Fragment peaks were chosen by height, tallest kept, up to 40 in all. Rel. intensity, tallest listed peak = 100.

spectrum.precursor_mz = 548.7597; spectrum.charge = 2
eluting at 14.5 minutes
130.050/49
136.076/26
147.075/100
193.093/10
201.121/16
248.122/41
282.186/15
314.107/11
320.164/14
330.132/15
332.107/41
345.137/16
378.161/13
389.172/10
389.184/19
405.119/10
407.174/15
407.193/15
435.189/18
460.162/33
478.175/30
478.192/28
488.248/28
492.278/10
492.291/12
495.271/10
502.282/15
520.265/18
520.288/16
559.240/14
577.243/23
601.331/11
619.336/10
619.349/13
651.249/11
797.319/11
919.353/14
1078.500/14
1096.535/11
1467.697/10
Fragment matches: 147.075 y1, 248.122 y2, 478.175 y4, 577.243 y5, 797.319 y7, 201.121 b2, 520.265 b5, 619.349 b6, 130.050 y1-NH3, 345.137 y3-H2O, 460.162 y4-H2O, 559.240 y5-H2O, 601.331 b6-H2O, 492.278 a5, 332.107 internal DDT, 378.161 internal YVD, 136.076 Imm-Y
Peptide call: ISVGYVDDTQ (prob. 0.95)
Monoisotopic mass: 1095.5084 Da
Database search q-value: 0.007
Observed mass: 1095.505 Da

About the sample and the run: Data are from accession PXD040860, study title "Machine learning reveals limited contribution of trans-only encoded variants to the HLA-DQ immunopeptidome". The sample is from Homo sapiens. Experimental condition: run type: fraction series; strain: IHW09004; material: HLA-homozygous B lymphoblastoid cells; medium: RPMI with 15% fetal bovine serum and sodium pyruvate; extract: HLA-DQ-bound peptides (SPVL3 antibody affinity eluate); fraction: RP-HPLC fraction 19. Digestion protocol: none (no protease). Instrument for these spectra: TripleTOF 5600.